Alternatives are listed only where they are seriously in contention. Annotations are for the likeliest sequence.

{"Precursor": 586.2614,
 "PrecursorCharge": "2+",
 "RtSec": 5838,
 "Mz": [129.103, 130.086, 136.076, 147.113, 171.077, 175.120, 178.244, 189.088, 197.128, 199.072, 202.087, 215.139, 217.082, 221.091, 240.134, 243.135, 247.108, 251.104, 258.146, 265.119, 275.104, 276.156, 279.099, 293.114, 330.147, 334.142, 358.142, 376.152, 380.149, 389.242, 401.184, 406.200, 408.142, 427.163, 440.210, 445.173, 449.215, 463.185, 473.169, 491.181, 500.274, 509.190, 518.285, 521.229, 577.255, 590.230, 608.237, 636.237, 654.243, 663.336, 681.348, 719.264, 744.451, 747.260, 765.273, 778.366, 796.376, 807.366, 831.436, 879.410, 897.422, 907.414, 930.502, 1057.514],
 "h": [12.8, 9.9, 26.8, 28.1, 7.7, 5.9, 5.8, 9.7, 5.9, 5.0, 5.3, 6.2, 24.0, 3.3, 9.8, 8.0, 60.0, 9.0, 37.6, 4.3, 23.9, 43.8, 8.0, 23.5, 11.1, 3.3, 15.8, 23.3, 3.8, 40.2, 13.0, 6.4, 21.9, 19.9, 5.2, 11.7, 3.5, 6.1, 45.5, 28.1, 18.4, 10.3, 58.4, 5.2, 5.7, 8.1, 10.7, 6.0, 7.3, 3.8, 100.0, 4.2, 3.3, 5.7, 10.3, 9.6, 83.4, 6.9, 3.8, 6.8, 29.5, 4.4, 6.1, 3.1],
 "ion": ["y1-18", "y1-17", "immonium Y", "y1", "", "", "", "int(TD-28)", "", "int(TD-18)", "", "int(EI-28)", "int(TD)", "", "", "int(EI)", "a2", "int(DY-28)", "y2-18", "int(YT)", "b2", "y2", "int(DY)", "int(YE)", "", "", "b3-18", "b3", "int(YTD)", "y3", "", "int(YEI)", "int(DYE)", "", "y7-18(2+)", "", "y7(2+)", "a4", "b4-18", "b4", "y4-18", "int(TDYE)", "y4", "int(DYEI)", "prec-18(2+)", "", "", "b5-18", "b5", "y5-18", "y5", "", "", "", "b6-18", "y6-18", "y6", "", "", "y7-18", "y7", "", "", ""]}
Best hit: (-17.03)-QYTDYEIEK (confidence 0.99)
PTMs: cyclisation to pyroglutamate on the N-terminus; Molecular formula: C53H74N10O20; Theoretical neutral mass: 1170.5081 Da; Precursor mass error: +0.1 ppm; Intensity explained: 85%; Bond coverage: 7 of 8

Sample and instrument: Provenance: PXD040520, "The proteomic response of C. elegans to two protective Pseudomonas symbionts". Material from Caenorhabditis elegans was analysed. Experimental condition: material: whole body; genotype: wild type; treatment: Pseudomonas lurida MYb11; time: 12 h post L4 (young adult); medium: peptone-free medium plates. The peptides result from digestion with trypsin. Recorded with HCD fragmentation (instrument: Orbitrap Fusion Lumos).